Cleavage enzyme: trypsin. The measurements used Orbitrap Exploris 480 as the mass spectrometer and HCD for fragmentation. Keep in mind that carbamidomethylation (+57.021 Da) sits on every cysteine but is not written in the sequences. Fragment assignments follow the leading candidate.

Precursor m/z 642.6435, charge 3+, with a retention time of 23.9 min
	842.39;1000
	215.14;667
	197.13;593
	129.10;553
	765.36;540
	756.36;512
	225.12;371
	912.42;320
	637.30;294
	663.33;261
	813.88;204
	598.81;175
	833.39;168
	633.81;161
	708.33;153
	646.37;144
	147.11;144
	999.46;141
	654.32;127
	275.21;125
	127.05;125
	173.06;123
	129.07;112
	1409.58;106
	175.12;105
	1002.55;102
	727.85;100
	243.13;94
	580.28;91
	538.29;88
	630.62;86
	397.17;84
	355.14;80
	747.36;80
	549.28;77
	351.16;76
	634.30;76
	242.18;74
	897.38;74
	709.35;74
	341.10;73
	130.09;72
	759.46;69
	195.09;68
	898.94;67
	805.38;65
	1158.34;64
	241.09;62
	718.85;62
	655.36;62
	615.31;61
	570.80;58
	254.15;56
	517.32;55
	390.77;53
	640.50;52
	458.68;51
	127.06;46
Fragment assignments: none made
First choice: no confident match
Measured neutral mass: 1924.909 Da